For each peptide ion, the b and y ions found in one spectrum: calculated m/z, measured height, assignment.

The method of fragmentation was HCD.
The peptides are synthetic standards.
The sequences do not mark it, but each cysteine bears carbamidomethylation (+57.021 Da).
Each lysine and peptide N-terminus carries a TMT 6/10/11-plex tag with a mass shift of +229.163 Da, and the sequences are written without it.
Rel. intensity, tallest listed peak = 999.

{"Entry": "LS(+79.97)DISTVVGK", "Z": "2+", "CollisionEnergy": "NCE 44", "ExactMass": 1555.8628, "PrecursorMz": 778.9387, "msms": [[343.254, 649, "b1"], [376.276, 619, "y1"], [433.297, 999, "y2"], [532.366, 589, "y3"], [625.280, 130, "b3"], [631.434, 220, "y4"], [732.482, 150, "y5"], [819.514, 210, "y6"], [932.598, 150, "y7"]]}

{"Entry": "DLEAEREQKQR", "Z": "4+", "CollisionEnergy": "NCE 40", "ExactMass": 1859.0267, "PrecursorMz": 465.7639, "msms": [[175.119, 987, "y1"], [303.178, 93, "y2"], [330.721, 58, "y3++"], [345.197, 999, "b1"], [358.551, 197, "y6+++"], [394.751, 244, "y4++"], [401.565, 58, "y7+++"], [425.244, 616, "y8+++"], [458.281, 964, "b2"], [459.272, 500, "y5++"], [468.258, 46, "y9+++"], [472.256, 116, "b6++"], [505.953, 569, "y10+++"], [519.959, 139, "b9+++"], [536.777, 46, "b7++"], [562.646, 372, "b10+++"], [587.324, 976, "b3"], [637.362, 46, "y8++"], [658.361, 232, "b4"], [701.884, 93, "y9++"], [787.404, 128, "b5"]]}

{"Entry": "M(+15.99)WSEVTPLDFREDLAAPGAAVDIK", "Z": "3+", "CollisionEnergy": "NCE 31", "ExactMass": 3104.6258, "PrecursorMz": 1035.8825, "msms": [[376.276, 80, "y1"], [377.206, 40, "b1"], [489.360, 250, "y2"], [500.305, 30, "y8++"], [563.285, 20, "b2"], [604.387, 50, "y3"], [650.317, 10, "b3"], [703.455, 20, "y4"], [774.492, 20, "y5"], [779.360, 20, "b4"], [804.408, 10, "b11++"], [845.529, 10, "y6"], [878.428, 40, "b5"], [901.504, 539, "y15++"], [926.443, 100, "b13++"], [959.018, 10, "y16++"], [979.476, 70, "b6"], [999.604, 150, "y8"], [1015.560, 999, "y17++"], [1018.503, 20, "b15++"], [1054.022, 60, "b16++"], [1064.086, 60, "y18++"], [1070.641, 30, "y9"], [1114.610, 40, "y19++"], [1141.678, 20, "y10"], [1164.144, 30, "y20++"], [1228.665, 30, "y21++"], [1251.630, 10, "b21++"], [1254.762, 80, "y11"], [1272.181, 30, "y22++"], [1304.639, 120, "b9"], [1309.144, 60, "b22++"], [1365.221, 30, "y23++"]]}

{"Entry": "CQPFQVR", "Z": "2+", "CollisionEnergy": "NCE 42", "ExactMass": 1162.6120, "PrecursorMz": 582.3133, "msms": [[175.119, 659, "y1"], [274.187, 100, "y2"], [390.201, 440, "b1"], [402.246, 40, "y3"], [518.259, 999, "b2"], [549.314, 30, "y4"], [615.312, 50, "b3"], [646.367, 300, "y5"], [762.381, 290, "b4"], [774.426, 100, "y6"], [890.439, 180, "b5"]]}

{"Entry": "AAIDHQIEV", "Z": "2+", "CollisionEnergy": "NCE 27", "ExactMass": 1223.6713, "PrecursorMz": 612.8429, "msms": [[360.213, 20, "y3"], [369.211, 70, "b5++"], [433.240, 999, "b6++"], [485.328, 10, "b3"], [488.271, 20, "y4"], [489.782, 619, "b7++"], [554.303, 679, "b8++"], [600.355, 70, "b4"], [625.330, 10, "y5"], [737.414, 90, "b5"], [865.473, 30, "b6"]]}

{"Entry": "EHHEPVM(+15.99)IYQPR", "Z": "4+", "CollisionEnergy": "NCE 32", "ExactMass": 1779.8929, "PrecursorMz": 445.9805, "msms": [[136.589, 10, "y2++"], [175.119, 170, "y1"], [248.639, 10, "b2++"], [272.172, 280, "y2"], [287.147, 50, "b5+++"], [317.169, 100, "b3++"], [320.170, 20, "b6+++"], [359.213, 50, "b1"], [369.181, 60, "b7+++"], [381.690, 490, "b4++"], [400.230, 360, "y3"], [430.217, 490, "b5++"], [479.751, 999, "b6++"], [496.272, 160, "b2"], [553.269, 569, "b7++"], [563.294, 509, "y4"], [609.811, 90, "b8++"], [633.331, 90, "b3"], [676.378, 260, "y5"], [762.373, 320, "b4"], [823.413, 10, "y6"]]}

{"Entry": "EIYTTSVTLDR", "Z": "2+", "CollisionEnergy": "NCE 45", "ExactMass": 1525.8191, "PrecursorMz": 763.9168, "msms": [[175.119, 989, "y1"], [290.146, 60, "y2"], [359.213, 999, "b1"], [403.230, 80, "y3"], [472.297, 360, "b2"], [504.278, 70, "y4"], [603.346, 50, "y5"], [635.360, 250, "b3"], [690.378, 60, "y6"], [736.408, 140, "b4"], [837.456, 80, "b5"], [892.473, 50, "y8"], [924.488, 70, "b6"]]}

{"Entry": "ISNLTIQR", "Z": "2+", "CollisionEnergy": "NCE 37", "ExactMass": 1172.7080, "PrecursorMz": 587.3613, "msms": [[175.119, 659, "y1"], [303.178, 90, "y2"], [343.254, 290, "b1"], [416.262, 60, "y3"], [430.286, 130, "b2"], [517.309, 90, "y4"], [544.329, 619, "b3"], [630.393, 100, "y5"], [657.413, 609, "b4"], [744.436, 130, "y6"], [758.461, 999, "b5"], [831.468, 829, "y7"], [871.545, 290, "b6"], [999.604, 270, "b7"]]}

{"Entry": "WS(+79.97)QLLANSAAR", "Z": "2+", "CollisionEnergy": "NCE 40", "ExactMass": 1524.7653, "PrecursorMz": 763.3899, "msms": [[175.119, 999, "y1"], [246.156, 130, "y2"], [317.193, 140, "y3"], [404.225, 190, "y4"], [416.250, 599, "b1"], [518.268, 140, "y5"], [589.305, 330, "y6"], [702.389, 340, "y7"], [815.473, 240, "y8"], [824.391, 170, "b4"], [937.475, 100, "b5"], [943.532, 300, "y9"], [1008.512, 40, "b6"]]}

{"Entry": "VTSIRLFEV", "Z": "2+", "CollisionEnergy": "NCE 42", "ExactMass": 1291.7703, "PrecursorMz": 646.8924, "msms": [[118.086, 88, "y1"], [247.129, 59, "y2"], [329.239, 543, "b1"], [393.755, 720, "b5++"], [394.197, 29, "y3"], [430.286, 382, "b2"], [450.297, 118, "b6++"], [517.318, 999, "b3"], [523.832, 162, "b7++"], [588.353, 294, "b8++"], [630.402, 397, "b4"], [663.382, 88, "y5"], [776.466, 103, "y6"], [786.503, 29, "b5"], [863.499, 147, "y7"], [899.588, 29, "b6"], [964.546, 514, "y8"]]}

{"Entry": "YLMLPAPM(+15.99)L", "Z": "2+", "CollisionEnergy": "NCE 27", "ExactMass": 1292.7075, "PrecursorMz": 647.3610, "msms": [[279.137, 50, "y2"], [376.190, 999, "y3"], [393.234, 20, "b1"], [506.318, 40, "b2"], [544.280, 110, "y5"], [637.358, 120, "b3"], [750.442, 390, "b4"], [847.495, 30, "b5"], [918.532, 669, "b6"]]}